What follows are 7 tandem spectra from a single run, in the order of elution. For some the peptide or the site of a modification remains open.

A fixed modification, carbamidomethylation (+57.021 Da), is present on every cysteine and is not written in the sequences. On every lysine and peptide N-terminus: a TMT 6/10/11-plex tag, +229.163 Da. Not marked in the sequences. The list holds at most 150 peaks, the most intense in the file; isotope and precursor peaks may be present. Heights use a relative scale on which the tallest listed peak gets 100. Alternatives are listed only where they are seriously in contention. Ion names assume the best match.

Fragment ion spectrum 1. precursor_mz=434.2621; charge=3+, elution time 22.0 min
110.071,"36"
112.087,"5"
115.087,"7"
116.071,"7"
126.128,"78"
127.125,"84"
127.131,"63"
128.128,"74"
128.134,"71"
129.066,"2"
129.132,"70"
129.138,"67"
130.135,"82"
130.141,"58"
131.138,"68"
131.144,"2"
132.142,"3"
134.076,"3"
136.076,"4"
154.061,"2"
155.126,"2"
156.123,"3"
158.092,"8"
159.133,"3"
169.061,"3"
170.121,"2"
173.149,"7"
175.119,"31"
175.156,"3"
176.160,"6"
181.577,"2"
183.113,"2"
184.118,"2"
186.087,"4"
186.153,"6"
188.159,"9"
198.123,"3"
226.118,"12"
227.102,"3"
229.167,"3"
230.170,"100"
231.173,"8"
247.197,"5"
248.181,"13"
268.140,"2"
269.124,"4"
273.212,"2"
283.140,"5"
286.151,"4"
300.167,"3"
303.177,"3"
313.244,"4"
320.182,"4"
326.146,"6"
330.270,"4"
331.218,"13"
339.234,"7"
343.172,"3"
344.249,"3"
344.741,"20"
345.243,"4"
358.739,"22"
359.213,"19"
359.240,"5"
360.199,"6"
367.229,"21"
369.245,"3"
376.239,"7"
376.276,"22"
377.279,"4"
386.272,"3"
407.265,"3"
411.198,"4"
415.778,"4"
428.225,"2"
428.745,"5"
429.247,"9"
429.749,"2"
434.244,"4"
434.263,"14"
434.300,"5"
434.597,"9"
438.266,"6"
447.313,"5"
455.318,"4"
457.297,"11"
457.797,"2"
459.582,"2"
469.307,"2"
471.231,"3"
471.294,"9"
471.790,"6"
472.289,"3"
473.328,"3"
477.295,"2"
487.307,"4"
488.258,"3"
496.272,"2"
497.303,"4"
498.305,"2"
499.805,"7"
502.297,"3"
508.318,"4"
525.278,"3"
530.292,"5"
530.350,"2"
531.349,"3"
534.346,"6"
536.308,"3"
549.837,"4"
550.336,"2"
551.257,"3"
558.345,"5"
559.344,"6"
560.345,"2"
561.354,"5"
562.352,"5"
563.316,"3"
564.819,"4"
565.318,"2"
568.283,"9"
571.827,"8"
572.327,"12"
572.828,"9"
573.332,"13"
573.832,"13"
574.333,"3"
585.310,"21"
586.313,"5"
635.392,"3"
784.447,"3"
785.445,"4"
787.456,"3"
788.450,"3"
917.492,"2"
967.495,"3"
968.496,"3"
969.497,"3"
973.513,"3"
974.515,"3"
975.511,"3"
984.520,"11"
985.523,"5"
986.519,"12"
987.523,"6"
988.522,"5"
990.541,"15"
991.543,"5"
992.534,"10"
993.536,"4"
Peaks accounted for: 230.170 = cleaved tag; 127.125 = tag reporter; 130.135 = tag reporter; 126.128 = tag reporter; 128.128 = tag reporter; 128.134 = tag reporter; 129.132 = tag reporter; 131.138 = tag reporter; 129.138 = tag reporter; 127.131 = tag reporter; 130.141 = tag reporter; 175.119 = y1; 358.739 = b2(2+); 585.310 = y5; 359.213 = b1; 434.263 = precursor(3+); 331.218 = a1; 471.294 = b4(2+); 568.283 = y5-17; 434.597 = precursor(3+) isotope; 158.092 = y1-17; 231.173 = cleaved tag isotope; 499.805 = b5(2+); 471.790 = y6(2+); 360.199 = y3; 283.140 = PQG internal; 586.313 = y5 isotope; 112.087 = immonium R-17; 359.240 = b2(2+) isotope; 411.198 = PQGQ internal; 286.151 = y2-17; 488.258 = y4; 303.177 = y2; 407.265 = b3(2+); 343.172 = y3-17; 472.289 = y6(2+) isotope; 132.142 = tag reporter isotope; 471.231 = y4-17; 131.144 = tag reporter
Candidates:
1. EKPQGQR (99%)

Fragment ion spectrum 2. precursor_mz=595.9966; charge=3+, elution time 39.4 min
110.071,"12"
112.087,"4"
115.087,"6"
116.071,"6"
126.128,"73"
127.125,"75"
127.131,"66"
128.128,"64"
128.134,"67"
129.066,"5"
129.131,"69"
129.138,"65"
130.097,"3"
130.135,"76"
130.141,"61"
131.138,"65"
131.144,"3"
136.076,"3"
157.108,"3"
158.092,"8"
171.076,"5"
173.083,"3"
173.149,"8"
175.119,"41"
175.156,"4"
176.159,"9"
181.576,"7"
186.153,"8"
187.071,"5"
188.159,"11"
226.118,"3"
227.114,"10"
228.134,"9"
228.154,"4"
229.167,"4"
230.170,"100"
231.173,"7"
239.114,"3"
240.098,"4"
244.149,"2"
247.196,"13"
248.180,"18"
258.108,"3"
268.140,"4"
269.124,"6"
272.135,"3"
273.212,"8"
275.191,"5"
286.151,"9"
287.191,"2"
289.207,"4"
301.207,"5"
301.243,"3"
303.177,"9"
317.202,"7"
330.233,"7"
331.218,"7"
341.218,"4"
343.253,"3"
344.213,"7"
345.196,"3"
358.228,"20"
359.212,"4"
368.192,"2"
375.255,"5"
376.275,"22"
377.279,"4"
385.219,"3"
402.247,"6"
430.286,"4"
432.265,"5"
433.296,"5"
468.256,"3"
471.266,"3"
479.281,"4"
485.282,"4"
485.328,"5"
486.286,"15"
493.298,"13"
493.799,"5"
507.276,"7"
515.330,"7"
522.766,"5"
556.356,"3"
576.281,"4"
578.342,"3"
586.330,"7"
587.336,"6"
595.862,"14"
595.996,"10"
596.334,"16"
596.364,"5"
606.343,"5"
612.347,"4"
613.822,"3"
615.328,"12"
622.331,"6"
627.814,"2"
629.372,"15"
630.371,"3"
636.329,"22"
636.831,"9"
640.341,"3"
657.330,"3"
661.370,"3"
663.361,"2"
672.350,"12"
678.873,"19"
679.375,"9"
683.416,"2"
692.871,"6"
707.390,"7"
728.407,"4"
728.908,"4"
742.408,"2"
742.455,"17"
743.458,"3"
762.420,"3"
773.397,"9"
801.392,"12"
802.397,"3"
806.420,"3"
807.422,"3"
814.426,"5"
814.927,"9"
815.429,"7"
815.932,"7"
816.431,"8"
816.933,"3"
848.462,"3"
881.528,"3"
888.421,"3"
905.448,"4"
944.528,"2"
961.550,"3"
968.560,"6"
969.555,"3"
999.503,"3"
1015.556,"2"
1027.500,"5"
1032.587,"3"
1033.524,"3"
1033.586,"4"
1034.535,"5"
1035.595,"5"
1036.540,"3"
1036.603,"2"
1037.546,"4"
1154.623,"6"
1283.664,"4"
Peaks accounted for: 230.170 = cleaved tag; 130.135 = tag reporter; 127.125 = tag reporter; 126.128 = tag reporter; 129.131 = tag reporter; 128.134 = tag reporter; 127.131 = tag reporter; 129.138 = tag reporter; 131.138 = tag reporter; 128.128 = tag reporter; 130.141 = tag reporter; 175.119 = y1; 636.329 = b9(2+); 358.228 = b1; 742.455 = y6; 596.334 = precursor(3+) isotope; 486.286 = b2; 629.372 = y5; 493.298 = y8(2+); 801.392 = b5; 672.350 = b4; 615.328 = b3; 595.996 = precursor(3+); 773.397 = a5; 286.151 = y2-17; 636.831 = b9(2+) isotope; 303.177 = y2; 158.092 = y1-17; 515.330 = y4; 231.173 = cleaved tag isotope; 330.233 = a1; 586.330 = y10(2+); 692.871 = b10(2+); 402.247 = y3; 1154.623 = y10-17; 968.560 = y8-17; 522.766 = b7(2+); 1027.500 = b7-17; 493.799 = y8(2+) isotope; 112.087 = immonium R-17; 1283.664 = y11-17; 612.347 = y5-17; 341.218 = LNL internal; 743.458 = y6 isotope; 802.397 = b5 isotope; 131.144 = tag reporter; 969.555 = y8-17 isotope; 471.266 = SRLN internal; 630.371 = y5 isotope; 385.219 = y3-17; 157.108 = y1-18; 888.421 = b6; 881.528 = y7-17; 742.408 = b11(2+); 627.814 = b9-17(2+)
Candidates:
1. QQEGESRLNLVQR (99%)
Looks chimeric with: NYVTPVNR (2+, m/z 596.34): 485.282 = y4; 507.276 = b2; 606.343 = b3; 707.390 = b4; 848.462 = y7

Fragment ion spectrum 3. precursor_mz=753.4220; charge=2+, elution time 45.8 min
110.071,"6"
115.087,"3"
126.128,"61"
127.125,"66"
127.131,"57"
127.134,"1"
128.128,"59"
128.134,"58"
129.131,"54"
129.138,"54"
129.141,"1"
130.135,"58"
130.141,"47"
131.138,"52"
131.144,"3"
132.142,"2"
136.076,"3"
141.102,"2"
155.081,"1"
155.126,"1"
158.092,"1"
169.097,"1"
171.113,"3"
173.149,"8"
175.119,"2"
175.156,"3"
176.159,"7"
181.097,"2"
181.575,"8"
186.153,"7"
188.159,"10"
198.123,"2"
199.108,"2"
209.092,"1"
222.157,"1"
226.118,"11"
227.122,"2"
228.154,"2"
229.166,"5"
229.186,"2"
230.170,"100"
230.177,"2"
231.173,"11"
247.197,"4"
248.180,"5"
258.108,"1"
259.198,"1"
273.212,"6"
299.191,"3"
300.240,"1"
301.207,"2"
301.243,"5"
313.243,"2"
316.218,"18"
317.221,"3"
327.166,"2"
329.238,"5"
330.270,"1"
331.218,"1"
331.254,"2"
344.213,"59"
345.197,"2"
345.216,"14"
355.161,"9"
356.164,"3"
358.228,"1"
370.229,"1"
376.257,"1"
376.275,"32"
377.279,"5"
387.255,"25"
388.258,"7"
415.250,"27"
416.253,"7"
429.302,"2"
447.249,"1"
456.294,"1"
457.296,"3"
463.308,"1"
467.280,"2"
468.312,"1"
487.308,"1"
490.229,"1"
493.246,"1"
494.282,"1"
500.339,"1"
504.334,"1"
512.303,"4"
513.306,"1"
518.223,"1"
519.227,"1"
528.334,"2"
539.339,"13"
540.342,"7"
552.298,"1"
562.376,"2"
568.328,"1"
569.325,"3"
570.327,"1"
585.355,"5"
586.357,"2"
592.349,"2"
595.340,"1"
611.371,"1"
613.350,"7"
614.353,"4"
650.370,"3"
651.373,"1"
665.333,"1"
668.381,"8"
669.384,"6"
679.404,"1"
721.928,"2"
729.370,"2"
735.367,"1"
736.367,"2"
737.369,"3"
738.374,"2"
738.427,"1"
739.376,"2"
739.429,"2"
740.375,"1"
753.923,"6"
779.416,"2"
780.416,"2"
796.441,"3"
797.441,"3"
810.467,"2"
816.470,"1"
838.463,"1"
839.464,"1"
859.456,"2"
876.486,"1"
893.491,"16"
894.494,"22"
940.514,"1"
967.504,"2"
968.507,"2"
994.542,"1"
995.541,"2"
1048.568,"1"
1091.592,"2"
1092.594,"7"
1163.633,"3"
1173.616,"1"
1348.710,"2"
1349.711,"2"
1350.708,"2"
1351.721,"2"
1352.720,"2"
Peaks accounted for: 230.170 = cleaved tag; 127.125 = tag reporter; 126.128 = tag reporter; 344.213 = b1; 128.128 = tag reporter; 128.134 = tag reporter; 130.135 = tag reporter; 127.131 = tag reporter; 129.138 = tag reporter; 129.131 = tag reporter; 131.138 = tag reporter; 130.141 = tag reporter; 376.275 = y1; 415.250 = b2; 387.255 = a2; 316.218 = a1; 345.216 = b1 isotope; 231.173 = cleaved tag isotope; 668.381 = y3; 416.253 = b2 isotope; 388.258 = a2 isotope; 669.384 = y3 isotope; 377.279 = y1 isotope; 131.144 = tag reporter; 317.221 = a1 isotope; 136.076 = immonium Y; 650.370 = y3-18; 132.142 = tag reporter isotope; 528.334 = b3; 1091.592 = y6; 810.467 = a5; 651.373 = y3-18 isotope; 127.134 = tag reporter; 487.308 = y2-18; 129.141 = tag reporter; 838.463 = b5; 839.464 = b5 isotope; 500.339 = a3
Candidates:
1. NALFYYEK (80%)
2. NALFYEYK (10%)
The peaks leave doubt about the order of one residue pair.

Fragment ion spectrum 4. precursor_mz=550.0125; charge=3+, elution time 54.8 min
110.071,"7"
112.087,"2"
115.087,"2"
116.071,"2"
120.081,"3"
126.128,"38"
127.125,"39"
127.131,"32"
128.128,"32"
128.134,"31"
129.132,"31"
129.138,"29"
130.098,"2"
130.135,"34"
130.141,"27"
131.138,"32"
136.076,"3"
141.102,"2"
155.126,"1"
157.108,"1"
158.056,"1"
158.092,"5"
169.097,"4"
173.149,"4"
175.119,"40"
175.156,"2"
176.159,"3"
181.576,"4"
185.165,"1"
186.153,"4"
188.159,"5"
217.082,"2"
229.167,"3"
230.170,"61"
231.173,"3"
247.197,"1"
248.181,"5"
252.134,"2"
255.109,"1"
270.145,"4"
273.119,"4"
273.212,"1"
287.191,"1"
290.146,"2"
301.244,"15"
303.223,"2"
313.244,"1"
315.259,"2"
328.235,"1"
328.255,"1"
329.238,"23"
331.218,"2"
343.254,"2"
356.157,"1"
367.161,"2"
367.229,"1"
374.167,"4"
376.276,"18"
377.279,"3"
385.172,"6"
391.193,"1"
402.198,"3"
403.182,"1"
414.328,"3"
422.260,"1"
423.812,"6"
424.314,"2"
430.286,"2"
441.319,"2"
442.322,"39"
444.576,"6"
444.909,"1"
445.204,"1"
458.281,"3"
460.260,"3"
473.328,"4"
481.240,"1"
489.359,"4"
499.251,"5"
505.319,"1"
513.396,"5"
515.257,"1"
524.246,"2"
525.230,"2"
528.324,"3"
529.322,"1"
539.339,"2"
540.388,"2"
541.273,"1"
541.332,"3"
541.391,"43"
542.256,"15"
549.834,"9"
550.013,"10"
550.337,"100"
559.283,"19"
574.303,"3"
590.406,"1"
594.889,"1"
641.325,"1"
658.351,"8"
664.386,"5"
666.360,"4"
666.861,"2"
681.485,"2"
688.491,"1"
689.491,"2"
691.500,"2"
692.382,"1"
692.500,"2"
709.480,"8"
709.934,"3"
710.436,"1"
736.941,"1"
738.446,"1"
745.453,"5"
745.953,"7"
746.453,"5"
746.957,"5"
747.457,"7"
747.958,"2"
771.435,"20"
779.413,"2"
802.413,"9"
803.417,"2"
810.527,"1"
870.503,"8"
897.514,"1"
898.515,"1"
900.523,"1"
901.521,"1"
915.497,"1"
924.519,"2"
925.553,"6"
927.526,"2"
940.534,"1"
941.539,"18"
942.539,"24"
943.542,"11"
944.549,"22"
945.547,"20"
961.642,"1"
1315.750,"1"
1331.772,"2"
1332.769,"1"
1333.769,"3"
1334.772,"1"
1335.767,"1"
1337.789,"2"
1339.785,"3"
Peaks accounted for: 230.170 = cleaved tag; 127.125 = tag reporter; 126.128 = tag reporter; 130.135 = tag reporter; 127.131 = tag reporter; 128.128 = tag reporter; 131.138 = tag reporter; 129.132 = tag reporter; 128.134 = tag reporter; 129.138 = tag reporter; 130.141 = tag reporter; 376.276 = y1; 550.013 = precursor(3+); 802.413 = b5; 423.812 = y3(2+); 574.303 = b3; 460.260 = b2; 231.173 = cleaved tag isotope; 377.279 = y1 isotope; 331.218 = b1; 803.417 = b5 isotope; 424.314 = y3(2+) isotope; 303.223 = a1; 961.642 = y4; 594.889 = y6(2+); 915.497 = b6
Candidates:
1. TENIDIKK (90%)

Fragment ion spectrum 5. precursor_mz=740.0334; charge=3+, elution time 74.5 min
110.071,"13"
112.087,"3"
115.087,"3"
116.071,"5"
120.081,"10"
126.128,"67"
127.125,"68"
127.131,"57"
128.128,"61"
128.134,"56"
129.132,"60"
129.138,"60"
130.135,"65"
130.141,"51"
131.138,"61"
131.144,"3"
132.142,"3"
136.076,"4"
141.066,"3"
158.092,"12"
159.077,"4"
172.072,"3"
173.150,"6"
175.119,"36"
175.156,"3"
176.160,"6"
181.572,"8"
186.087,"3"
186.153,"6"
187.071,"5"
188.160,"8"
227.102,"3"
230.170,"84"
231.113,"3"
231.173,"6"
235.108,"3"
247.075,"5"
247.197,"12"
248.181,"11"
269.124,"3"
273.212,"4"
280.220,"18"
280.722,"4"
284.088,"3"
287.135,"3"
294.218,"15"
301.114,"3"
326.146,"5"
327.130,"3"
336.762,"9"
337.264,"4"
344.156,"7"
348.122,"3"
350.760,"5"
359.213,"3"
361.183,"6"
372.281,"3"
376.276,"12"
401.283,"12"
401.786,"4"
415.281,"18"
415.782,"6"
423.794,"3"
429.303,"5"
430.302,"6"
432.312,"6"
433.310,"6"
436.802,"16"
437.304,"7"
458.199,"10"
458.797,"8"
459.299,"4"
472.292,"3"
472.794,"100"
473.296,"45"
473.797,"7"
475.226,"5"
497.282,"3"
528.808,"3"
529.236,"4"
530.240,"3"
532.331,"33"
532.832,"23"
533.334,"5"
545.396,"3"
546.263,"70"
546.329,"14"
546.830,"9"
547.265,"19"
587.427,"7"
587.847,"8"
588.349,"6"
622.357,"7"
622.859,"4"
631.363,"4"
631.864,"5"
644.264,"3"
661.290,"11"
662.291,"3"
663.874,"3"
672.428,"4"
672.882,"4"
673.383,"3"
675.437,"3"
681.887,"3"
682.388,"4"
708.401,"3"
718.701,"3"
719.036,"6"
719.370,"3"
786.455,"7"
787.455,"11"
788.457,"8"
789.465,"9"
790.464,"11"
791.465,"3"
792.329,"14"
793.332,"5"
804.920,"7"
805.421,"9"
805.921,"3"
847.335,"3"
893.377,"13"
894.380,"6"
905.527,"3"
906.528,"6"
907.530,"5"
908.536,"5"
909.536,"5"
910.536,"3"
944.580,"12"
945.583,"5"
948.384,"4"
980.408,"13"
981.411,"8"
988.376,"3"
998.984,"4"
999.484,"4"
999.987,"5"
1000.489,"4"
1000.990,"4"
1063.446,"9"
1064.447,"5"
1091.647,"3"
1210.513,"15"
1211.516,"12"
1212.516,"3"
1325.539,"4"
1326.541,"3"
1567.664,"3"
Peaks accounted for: 472.794 = b4(2+); 230.170 = cleaved tag; 546.263 = y5; 127.125 = tag reporter; 126.128 = tag reporter; 130.135 = tag reporter; 131.138 = tag reporter; 128.128 = tag reporter; 129.132 = tag reporter; 129.138 = tag reporter; 127.131 = tag reporter; 128.134 = tag reporter; 130.141 = tag reporter; 473.296 = b4(2+) isotope; 175.119 = y1; 547.265 = y5 isotope; 415.281 = b3(2+); 1210.513 = y11-64; 294.218 = b1(2+); 792.329 = y7; 546.329 = b5(2+); 893.377 = y8; 980.408 = y9; 158.092 = y1-17; 1211.516 = y11-64 isotope; 944.580 = b4; 661.290 = y6; 458.199 = y4-17; 120.081 = immonium F; 546.830 = b5(2+) isotope; 1063.446 = y10-64; 981.411 = y9 isotope; 344.156 = y3-17; 587.427 = b1; 473.797 = b4(2+) 2nd isotope; 231.173 = cleaved tag isotope; 719.036 = precursor-64(3+) isotope; 361.183 = y3; 894.380 = y8 isotope; 415.782 = b3(2+) isotope; 475.226 = y4; 350.760 = b2(2+); 945.583 = b4 isotope; 1064.447 = y10-64 isotope; 793.332 = y7 isotope; 187.071 = DA internal; 247.075 = MD internal; 159.077 = DA-28 internal; 529.236 = y5-17; 1325.539 = y12-64; 172.072 = NG internal; 662.291 = y6 isotope; 1212.516 = y11-64 2nd isotope; 186.087 = AN internal; 348.122 = TMD internal; 719.370 = precursor-64(3+) 2nd isotope; 1091.647 = b5; 287.135 = y2-17; 131.144 = tag reporter; 1567.664 = y14-64; 1326.541 = y12-64 isotope; 718.701 = precursor-64(3+); 301.114 = DAN internal; 112.087 = immonium R-17; 530.240 = y5-17 isotope; 644.264 = y6-17; 132.142 = tag reporter isotope
Candidates:
1. KLEDFM[Oxidation]STMDANGER (99%)

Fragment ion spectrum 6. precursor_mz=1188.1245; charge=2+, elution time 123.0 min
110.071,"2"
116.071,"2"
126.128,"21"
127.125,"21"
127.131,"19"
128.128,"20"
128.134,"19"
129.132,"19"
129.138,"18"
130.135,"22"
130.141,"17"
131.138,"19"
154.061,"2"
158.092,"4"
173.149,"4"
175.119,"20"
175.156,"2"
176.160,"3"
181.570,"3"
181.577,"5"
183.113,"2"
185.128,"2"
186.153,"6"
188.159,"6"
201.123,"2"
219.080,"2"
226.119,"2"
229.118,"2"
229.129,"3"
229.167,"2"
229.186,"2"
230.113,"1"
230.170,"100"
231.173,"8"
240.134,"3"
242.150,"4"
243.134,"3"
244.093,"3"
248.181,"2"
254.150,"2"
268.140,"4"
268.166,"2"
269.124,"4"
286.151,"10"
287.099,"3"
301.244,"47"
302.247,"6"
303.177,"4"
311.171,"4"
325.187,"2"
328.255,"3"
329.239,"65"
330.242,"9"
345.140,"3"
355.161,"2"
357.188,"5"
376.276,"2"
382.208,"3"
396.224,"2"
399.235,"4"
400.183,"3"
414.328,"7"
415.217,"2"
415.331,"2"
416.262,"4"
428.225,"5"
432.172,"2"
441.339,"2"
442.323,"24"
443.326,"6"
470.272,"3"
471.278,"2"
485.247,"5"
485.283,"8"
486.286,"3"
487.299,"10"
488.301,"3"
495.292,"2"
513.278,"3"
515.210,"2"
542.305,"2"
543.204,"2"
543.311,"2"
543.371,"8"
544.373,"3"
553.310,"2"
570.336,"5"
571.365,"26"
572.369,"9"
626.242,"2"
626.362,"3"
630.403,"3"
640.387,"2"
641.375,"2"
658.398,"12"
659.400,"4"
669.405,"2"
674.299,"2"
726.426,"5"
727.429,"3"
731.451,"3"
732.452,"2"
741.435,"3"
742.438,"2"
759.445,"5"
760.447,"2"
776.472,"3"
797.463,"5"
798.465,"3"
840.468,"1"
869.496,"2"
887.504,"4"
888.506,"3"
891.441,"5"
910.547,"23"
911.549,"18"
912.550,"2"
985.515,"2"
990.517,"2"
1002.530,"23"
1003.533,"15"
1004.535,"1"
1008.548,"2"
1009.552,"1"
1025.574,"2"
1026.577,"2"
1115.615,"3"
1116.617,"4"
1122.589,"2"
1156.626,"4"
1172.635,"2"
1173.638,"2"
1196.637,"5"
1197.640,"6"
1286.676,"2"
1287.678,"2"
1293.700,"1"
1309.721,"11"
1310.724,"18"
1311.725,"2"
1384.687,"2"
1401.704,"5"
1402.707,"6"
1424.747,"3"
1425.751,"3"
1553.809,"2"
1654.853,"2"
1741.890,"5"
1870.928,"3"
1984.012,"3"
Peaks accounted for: 230.170 = cleaved tag; 329.239 = b1; 301.244 = a1; 571.365 = b3; 442.323 = b2; 910.547 = y9-64; 1002.530 = b7; 130.135 = tag reporter; 126.128 = tag reporter; 127.125 = tag reporter; 128.128 = tag reporter; 175.119 = y1; 129.132 = tag reporter; 127.131 = tag reporter; 128.134 = tag reporter; 131.138 = tag reporter; 129.138 = tag reporter; 1310.724 = y13-64 isotope; 911.549 = y9-64 isotope; 130.141 = tag reporter; 1003.533 = b7 isotope; 658.398 = b4; 1309.721 = y13-64; 487.299 = y4; 286.151 = y2-17; 330.242 = b1 isotope; 572.369 = b3 isotope; 231.173 = cleaved tag isotope; 543.371 = a3; 414.328 = a2; 302.247 = a1 isotope; 1402.707 = b11 isotope; 1197.640 = y12-64 isotope; 443.326 = b2 isotope; 1196.637 = y12-64; 759.445 = b5; 797.463 = y8-64; 570.336 = y5-64; 726.426 = y7-64; 1401.704 = b11; 242.150 = LQ internal; 416.262 = y3; 303.177 = y2; 158.092 = y1-17; 399.235 = y3-17; 659.400 = b4 isotope; 887.504 = b6; 1116.617 = b8 isotope; 1425.751 = y14-64 isotope; 741.435 = b5-18; 1870.928 = b16-18; 470.272 = y4-17; 287.099 = GND internal; 345.140 = TQD internal; 400.183 = DLGN internal; 488.301 = y4 isotope; 630.403 = a4; 1115.615 = b8; 888.506 = b6 isotope; 1424.747 = y14-64; 244.093 = QD internal; 731.451 = a5; 727.429 = y7-64 isotope; 243.134 = IE internal; 798.465 = y8-64 isotope; 544.373 = a3 isotope; 640.387 = b4-18; 760.447 = b5 isotope; 432.172 = STQD internal; 201.123 = DL-28 internal; 669.405 = y6-64; 1025.574 = y10-64; 1311.725 = y13-64 2nd isotope; 1173.638 = b9 isotope; 229.118 = DL internal; 732.452 = a5 isotope; 1026.577 = y10-64 isotope; 1384.687 = b11-17; 471.278 = y4-17 isotope; 1287.678 = b10 isotope; 1172.635 = b9; 869.496 = b6-18; 912.550 = y9-64 2nd isotope; 415.331 = a2 isotope; 742.438 = b5-18 isotope; 1286.676 = b10; 219.080 = M[Oxidation]A internal; 185.128 = LA internal; 1004.535 = b7 2nd isotope; 230.113 = TQ internal
Candidates:
1. VIESTQDLGNDLAGVM[Oxidation]ALQR (99%)

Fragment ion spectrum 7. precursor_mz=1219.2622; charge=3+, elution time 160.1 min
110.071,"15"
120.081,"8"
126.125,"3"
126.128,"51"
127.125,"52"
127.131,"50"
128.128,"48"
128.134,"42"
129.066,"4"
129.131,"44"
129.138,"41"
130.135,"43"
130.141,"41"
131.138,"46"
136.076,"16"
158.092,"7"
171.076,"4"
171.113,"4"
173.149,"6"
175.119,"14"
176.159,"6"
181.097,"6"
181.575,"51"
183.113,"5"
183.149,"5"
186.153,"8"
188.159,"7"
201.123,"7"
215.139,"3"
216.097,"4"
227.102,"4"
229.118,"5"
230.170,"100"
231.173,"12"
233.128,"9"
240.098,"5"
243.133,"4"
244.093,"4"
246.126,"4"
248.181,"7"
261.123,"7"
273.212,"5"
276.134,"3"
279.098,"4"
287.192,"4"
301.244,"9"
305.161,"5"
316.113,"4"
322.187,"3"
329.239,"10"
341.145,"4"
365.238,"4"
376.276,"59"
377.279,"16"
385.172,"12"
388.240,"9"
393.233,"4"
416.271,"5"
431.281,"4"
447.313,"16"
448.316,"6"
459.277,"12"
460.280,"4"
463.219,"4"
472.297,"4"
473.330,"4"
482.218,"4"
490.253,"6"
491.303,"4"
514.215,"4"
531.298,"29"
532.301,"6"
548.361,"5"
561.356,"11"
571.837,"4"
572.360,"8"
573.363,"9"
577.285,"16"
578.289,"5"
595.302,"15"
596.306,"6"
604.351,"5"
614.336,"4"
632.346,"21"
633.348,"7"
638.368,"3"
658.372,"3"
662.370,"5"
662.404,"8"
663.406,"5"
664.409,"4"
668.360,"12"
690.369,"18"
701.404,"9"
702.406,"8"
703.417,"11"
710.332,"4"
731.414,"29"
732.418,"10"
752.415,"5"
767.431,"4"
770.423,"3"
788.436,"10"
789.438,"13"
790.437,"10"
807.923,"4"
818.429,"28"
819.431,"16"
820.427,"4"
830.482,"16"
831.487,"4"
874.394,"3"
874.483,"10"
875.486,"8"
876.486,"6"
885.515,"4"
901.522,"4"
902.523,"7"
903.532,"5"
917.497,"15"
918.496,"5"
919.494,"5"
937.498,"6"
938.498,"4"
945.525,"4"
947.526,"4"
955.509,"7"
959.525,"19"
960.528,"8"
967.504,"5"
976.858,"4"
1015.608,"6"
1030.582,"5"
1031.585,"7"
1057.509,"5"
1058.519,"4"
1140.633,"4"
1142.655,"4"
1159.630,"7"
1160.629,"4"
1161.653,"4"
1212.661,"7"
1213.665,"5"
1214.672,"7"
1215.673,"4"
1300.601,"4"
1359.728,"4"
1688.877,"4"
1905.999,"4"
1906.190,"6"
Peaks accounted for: 230.170 = cleaved tag; 376.276 = y1; 127.125 = tag reporter; 126.128 = tag reporter; 127.131 = tag reporter; 128.128 = tag reporter; 131.138 = tag reporter; 129.131 = tag reporter; 130.135 = tag reporter; 128.134 = tag reporter; 129.138 = tag reporter; 130.141 = tag reporter; 818.429 = b5; 690.369 = b4; 819.431 = b5 isotope; 577.285 = b3; 377.279 = y1 isotope; 917.497 = b6; 231.173 = cleaved tag isotope; 790.437 = a5; 120.081 = immonium F; 1159.630 = b8; 490.253 = b2; 967.504 = y6; 662.370 = a4; 752.415 = y4; 1030.582 = b7; 918.496 = b6 isotope; 919.494 = b6 2nd isotope; 578.289 = b3 isotope; 1160.629 = b8 isotope; 491.303 = y2; 820.427 = b5 2nd isotope; 126.125 = tag reporter; 638.368 = y3
Candidates:
1. MESIQVLEECQNPTADEVLSWSQNFDK (90%)
Looks chimeric with: GTALESLIM[Oxidation]DITAPDSQAK (2+, m/z 1218.16): 388.240 = b2; 447.313 = y2; 459.277 = b3; 572.360 = b4; 662.404 = y4; 701.404 = b5; 788.436 = b6; 874.483 = y6; 901.522 = b7; 945.525 = y7

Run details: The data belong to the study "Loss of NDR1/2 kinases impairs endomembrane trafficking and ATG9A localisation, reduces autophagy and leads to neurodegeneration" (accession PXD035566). The origin of the sample is Mus musculus. Experimental condition: strain: C57BL/6J background; material: hippocampus; time: postnatal day 20; extract: total proteome (phospho-enrichment flow-through), high-pH reversed-phase fraction; tmt mix: 5 control and 5 Ndr1/2 double knockout hippocampi; fraction: high-pH fraction 4. The proteins were cleaved with trypsin. Acquired on Orbitrap Eclipse with HCD.